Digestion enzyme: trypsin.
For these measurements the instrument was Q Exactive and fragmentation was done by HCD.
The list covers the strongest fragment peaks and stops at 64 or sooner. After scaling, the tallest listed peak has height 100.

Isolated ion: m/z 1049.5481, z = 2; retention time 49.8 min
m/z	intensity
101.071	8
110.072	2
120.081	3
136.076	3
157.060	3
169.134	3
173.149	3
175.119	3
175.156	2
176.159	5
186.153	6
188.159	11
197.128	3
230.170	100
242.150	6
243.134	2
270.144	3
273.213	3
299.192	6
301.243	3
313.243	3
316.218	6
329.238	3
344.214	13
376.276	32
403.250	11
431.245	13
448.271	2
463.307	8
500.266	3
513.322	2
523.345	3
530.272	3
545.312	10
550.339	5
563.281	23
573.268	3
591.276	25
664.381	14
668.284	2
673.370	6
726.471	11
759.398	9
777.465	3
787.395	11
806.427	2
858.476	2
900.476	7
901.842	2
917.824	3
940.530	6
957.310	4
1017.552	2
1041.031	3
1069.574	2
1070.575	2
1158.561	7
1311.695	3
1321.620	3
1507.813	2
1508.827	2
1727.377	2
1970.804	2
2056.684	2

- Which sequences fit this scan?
  (tmt)-NSC(cam)PVLEEYINSSK(tmt)
Assignment confidence: 99%

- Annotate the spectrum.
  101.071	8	?
110.072	2	?
120.081	3	?
136.076	3	imm Y
157.060	3	?
169.134	3	internal PV-CO
173.149	3	?
175.119	3	?
175.156	2	?
176.159	5	?
186.153	6	?
188.159	11	?
197.128	3	internal PV
230.170	100	cleaved tag
242.150	6	?
243.134	2	internal LE
270.144	3	?
273.213	3	?
299.192	6	?
301.243	3	?
313.243	3	?
316.218	6	a1
329.238	3	?
344.214	13	b1
376.276	32	y1
403.250	11	a2
431.245	13	b2
448.271	2	?
463.307	8	y2
500.266	3	?
513.322	2	?
523.345	3	?
530.272	3	?
545.312	10	?
550.339	5	y3
563.281	23	a3
573.268	3	b3-H2O
591.276	25	b3
664.381	14	y4
668.284	2	?
673.370	6	?
726.471	11	?
759.398	9	a5
777.465	3	y5
787.395	11	b5
806.427	2	?
858.476	2	?
900.476	7	b6
901.842	2	?
917.824	3	?
940.530	6	y6
957.310	4	?
1017.552	2	?
1041.031	3	precursor-NH3²⁺
1069.574	2	y7
1070.575	2	y7+i
1158.561	7	b8
1311.695	3	y9
1321.620	3	b9
1507.813	2	y11
1508.827	2	y11+i
1727.377	2	?
1970.804	2	?
2056.684	2	?

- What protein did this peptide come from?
  Kinase suppressor of ras 1 (Ksr1, A0A2I3BR95), residues 785 to 798.

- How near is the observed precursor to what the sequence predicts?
  The theoretical m/z is 1049.5482, which gives an error of -0.1 ppm.

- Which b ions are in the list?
  b1, b2, b3, b5, b6, b8 and b9.

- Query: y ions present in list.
  y1, y2, y3, y4, y5, y6, y7, y9 and y11.